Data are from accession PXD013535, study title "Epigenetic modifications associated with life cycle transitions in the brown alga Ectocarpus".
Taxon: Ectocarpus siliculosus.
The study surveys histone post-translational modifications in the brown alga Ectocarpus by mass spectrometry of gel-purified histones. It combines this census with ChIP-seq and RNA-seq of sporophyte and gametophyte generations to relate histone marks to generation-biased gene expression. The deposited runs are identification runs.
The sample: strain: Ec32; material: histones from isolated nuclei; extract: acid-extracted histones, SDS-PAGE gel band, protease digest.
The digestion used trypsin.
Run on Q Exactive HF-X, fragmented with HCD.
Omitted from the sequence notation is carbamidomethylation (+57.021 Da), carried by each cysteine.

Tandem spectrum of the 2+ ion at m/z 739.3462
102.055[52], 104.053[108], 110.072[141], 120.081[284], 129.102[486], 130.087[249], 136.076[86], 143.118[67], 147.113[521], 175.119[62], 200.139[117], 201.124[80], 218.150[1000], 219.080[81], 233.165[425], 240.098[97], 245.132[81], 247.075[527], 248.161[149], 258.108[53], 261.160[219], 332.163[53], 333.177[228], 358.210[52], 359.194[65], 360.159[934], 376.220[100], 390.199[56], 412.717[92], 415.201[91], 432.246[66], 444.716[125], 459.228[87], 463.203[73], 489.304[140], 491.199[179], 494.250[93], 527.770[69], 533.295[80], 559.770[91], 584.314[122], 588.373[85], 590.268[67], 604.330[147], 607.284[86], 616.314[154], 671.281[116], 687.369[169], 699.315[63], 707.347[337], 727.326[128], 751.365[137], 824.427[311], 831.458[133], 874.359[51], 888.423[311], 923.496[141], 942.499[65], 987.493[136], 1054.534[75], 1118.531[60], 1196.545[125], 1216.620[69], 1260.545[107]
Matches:
- MDLMVHM[+15.9949]ATVDAK, secure, 99%
Modified residues: oxidation on M7 | Calculated mass: 1476.6775 Da | Mass error: +0.2 ppm | Explained intensity: 76% | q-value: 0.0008 | From protein: Glyceraldehyde-3-phosphate dehydrogenase (GAP, D7FSU9) | Protein's organism: Ectocarpus siliculosus | Termini: one end was not made by the enzyme | Order not fixed by the main ion series: M1-D2
Fragment ions:
  104.053 imm(M)
  110.072 imm(H)
  129.102 y1-H2O
  130.087 y1-NH3
  147.113 y1
  200.139 y2-H2O
  201.124 y2-NH3
  218.150 y2
  219.080 a2
  245.132 int LM
  247.075 b2
  332.163 a3
  333.177 y3
  360.159 b3
  412.717 y8-CH4SO²⁺
  432.246 y4
  444.716 y8²⁺
  459.228 int DLMV
  463.203 a4
  491.199 b4
  494.250 y9²⁺
  527.770 y10-CH4SO²⁺
  533.295 y5
  559.770 y10²⁺
  584.314 y11-CH4SO²⁺
  590.268 b5
  604.330 y6
  616.314 y11²⁺
  687.369 y7-CH4SO
  707.347 parent-CH4SO²⁺
  727.326 b6
  751.365 y7
  824.427 y8-CH4SO
  874.359 b7
  888.423 y8
  923.496 y9-CH4SO
  987.493 y9
  1054.534 y10-CH4SO
  1118.531 y10
  1196.545 b11-CH4SO
  1260.545 b11